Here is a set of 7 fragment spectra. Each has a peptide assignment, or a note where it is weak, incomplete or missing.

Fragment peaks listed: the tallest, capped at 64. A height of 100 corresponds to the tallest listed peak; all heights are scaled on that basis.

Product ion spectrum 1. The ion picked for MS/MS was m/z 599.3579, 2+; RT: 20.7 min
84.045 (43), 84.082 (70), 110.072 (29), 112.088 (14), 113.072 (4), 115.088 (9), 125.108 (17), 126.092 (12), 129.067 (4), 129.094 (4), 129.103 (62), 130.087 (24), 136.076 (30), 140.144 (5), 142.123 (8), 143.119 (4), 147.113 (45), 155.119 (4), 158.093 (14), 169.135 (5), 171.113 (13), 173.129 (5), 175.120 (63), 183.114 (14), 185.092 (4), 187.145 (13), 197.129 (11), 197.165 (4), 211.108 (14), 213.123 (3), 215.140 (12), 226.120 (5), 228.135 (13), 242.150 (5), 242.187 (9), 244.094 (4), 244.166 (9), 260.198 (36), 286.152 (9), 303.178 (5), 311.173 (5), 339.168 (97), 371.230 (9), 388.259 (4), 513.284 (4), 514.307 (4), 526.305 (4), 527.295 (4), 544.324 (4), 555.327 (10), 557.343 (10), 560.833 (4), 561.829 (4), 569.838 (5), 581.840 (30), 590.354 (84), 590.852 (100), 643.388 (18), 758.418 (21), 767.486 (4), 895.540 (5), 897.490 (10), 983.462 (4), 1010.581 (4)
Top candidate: [Acetyl]-KLRDVLQQR (85%); or anything else (15%)
Explained intensity: 46%
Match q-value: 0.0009
Protein match: Heat shock protein 75 kDa, mitochondrial (TRAP1, Q12931)
Residues the ladder does not order: L2-R3
Peak annotations: y1 175.12, y2 303.18, y4 544.32, y5 643.39, y6 758.42, y8(2+) 514.31, b1 171.11, b4 555.33, b6 767.49, b7 895.54, y1-NH3 158.09, y2-NH3 286.15, y4-NH3 527.30, y7-NH3 897.49, y8-NH3 1010.58, a1 143.12, p-H2O(2+) 590.35, p-NH3(2+) 590.85, imm Q-NH3 84.05, imm K-NH3 84.08, imm R-NH3 112.09

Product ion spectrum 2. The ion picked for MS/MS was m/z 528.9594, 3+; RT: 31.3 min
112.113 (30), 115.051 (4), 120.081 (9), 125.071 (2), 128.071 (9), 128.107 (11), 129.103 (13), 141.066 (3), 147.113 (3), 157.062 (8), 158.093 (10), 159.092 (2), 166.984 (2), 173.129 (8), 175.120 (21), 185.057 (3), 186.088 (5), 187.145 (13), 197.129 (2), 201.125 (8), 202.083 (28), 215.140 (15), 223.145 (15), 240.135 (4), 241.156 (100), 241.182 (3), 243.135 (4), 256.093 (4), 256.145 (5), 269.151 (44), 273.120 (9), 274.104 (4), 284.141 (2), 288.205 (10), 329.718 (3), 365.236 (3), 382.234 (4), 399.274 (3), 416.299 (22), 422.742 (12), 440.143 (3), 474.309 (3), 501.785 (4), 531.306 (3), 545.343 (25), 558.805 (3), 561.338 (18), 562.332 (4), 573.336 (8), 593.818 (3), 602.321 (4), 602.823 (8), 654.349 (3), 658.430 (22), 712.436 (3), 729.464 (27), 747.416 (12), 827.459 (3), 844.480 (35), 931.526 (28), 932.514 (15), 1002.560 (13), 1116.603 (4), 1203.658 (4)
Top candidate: [Delta:H(2)C(2)]-ELISNASDALEKLR (90%)
Explained intensity: 63%
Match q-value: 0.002
Protein match: Heat shock protein 75 kDa, mitochondrial (TRAP1, Q12931)
Residues the ladder does not order: E1-L2, S7-D8
Peak annotations: y1 175.12, y2 288.21, y3 416.30, y4 545.34, y5 658.43, y5(2+) 329.72, y6 729.46, y6(2+) 365.24, y8 931.53, y9 1002.56, y9(2+) 501.79, y10 1116.60, y10(2+) 558.81, y11(2+) 602.32, b2 269.15, b3 382.23, b6 654.35, y1-NH3 158.09, y3-NH3 399.27, y6-NH3 712.44, y7-NH3 827.46, a1 128.07, a2 241.16, IS-CO internal 173.13, NA internal 186.09, IS internal 201.13, SN internal 202.08, LE-CO internal 215.14, LE internal 243.14, ASD-H2O internal 256.09, SNA internal 273.12, ASD internal 274.10

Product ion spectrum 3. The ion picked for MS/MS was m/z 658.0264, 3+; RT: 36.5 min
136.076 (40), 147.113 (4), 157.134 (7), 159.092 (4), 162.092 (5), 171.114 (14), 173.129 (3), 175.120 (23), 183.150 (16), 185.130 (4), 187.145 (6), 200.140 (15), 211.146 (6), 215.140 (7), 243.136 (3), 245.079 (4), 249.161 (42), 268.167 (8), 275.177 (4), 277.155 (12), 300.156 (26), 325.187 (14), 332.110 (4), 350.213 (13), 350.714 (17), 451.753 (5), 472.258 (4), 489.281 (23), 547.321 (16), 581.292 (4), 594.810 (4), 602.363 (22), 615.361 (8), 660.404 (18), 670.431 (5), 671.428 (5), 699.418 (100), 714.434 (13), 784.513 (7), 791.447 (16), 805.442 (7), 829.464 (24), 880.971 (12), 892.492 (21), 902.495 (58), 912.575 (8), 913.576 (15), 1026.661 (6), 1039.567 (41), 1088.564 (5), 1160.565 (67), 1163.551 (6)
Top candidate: [Acetyl]-FIRGVVDSEDIPLNLSR (60%); or [Acetyl]-FIRGVVDSEDLPLNISR (15%); or anything else (25%)
Mass alone cannot separate the I and L versions.
Peak annotations for the leading candidate: y1 175.12, y4 489.28, y5 602.36, y6 699.42, y6(2+) 350.21, b5 615.36, b6 714.43, b7 829.46, b10 1160.57, y4-NH3 472.26, a1 162.09, a2 275.18, PLN internal 325.19, DSE internal 332.11

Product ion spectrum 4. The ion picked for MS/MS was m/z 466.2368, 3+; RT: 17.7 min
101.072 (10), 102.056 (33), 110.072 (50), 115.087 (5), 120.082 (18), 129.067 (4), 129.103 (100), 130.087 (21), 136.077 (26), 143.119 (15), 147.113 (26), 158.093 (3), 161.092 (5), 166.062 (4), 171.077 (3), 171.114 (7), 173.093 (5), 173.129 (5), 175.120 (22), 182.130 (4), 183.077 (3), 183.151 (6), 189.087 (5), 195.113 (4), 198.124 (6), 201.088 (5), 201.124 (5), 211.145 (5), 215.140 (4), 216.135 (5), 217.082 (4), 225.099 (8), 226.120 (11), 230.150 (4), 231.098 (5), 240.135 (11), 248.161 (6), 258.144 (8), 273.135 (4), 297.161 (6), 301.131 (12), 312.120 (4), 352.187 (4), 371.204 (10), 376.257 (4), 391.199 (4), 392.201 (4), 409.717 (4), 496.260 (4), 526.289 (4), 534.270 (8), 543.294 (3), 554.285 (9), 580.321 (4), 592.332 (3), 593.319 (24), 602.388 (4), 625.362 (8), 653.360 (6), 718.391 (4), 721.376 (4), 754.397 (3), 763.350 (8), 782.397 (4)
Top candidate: [Acetyl]-SKSEAEALYQTK (35%); or anything else (65%)
Peak annotations: y1 147.11, y2 248.16, b2 258.14, b3(2+) 173.09, b5(2+) 273.14, y1-H2O 129.10, y1-NH3 130.09, b2-H2O 240.14, a1 102.06, a2 230.15, imm Q 101.07, imm Y 136.08

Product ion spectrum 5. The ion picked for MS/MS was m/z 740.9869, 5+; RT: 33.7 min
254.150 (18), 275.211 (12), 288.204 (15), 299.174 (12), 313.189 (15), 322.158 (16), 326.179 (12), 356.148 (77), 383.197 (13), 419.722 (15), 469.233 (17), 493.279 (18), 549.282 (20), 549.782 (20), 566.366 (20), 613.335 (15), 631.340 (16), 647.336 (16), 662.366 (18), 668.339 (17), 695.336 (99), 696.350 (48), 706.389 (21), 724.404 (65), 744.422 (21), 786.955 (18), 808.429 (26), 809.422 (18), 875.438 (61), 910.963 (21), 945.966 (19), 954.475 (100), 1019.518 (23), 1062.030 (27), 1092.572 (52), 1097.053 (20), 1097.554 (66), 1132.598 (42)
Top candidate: QSKPVTTPEEIAQVATISAN[Deamidated]GDKEIGNIISDAM[Oxidation]KK (80%); or anything else (20%)
Peak annotations: y2 275.21, y4 493.28, y6 695.34, y7 808.43, y10 1092.57, y16(2+) 875.44, y17(2+) 910.96, y18(2+) 954.48, y21(2+) 1097.05, b10 1097.55, b10(2+) 549.28, y6-CH4SO 631.34, y15-NH3(2+) 809.42, y18-NH3(2+) 945.97, b3-H2O 326.18, b7-H2O 724.40, b13-H2O(2+) 696.35, AQV internal 299.17, SKP internal 313.19, PEE internal 356.15, PEEI internal 469.23, b10(2+) 13C 549.78

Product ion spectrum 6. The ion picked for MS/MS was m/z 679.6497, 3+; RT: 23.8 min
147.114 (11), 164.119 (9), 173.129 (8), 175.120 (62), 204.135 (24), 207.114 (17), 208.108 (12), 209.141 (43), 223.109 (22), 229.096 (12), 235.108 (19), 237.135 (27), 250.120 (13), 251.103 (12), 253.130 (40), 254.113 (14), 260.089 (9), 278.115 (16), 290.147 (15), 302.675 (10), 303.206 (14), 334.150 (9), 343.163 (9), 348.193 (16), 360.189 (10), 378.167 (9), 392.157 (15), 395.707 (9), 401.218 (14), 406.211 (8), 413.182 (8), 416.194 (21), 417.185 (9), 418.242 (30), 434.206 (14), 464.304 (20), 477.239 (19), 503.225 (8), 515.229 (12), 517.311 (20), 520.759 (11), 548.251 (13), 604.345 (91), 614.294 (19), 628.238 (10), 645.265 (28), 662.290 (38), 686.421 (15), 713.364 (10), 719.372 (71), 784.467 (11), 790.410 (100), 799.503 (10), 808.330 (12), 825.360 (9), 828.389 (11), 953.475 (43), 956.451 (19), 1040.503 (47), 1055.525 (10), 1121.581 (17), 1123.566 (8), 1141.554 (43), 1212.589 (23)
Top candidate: unassigned

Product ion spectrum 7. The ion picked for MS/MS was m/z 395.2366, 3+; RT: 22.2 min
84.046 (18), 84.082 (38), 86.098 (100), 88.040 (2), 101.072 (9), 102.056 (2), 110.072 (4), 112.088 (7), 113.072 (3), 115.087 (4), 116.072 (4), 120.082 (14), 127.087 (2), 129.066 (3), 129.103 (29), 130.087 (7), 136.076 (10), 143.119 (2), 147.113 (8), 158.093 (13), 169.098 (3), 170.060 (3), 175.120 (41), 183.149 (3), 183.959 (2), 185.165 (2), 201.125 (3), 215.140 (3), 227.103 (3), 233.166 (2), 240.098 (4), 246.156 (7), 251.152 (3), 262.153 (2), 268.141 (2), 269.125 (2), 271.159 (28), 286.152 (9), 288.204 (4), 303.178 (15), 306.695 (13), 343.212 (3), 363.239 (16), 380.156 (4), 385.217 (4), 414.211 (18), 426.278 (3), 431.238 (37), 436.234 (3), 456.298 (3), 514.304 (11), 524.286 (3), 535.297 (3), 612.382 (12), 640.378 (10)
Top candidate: K[Formyl]LRDVLQQR (70%); or [Formyl]-KLRDVLQQR (20%)
Localization is not certain.
Protein match: Heat shock protein 75 kDa, mitochondrial (TRAP1, Q12931)
Peak annotations for the leading candidate: y1 175.12, y2 303.18, y3 431.24, y8(2+) 514.30, b3 426.28, b4(2+) 271.16, b5 640.38, y1-NH3 158.09, y2-NH3 286.15, y3-NH3 414.21, b4-NH3 524.29, b4-H2O(2+) 262.15, a1 129.10, a5 612.38, LRD internal 385.22, imm Q-NH3 84.05, imm L/I 86.10, imm D 88.04, imm Q 101.07, imm R-NH3 112.09

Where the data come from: The biological material was derived from Homo sapiens. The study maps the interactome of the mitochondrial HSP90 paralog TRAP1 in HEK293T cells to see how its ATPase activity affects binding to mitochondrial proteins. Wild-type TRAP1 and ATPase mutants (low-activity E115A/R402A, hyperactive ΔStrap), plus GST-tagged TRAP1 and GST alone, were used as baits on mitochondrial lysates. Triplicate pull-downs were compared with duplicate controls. Proteolysis: trypsin. Precursors were fragmented using HCD; instrument: Q Exactive.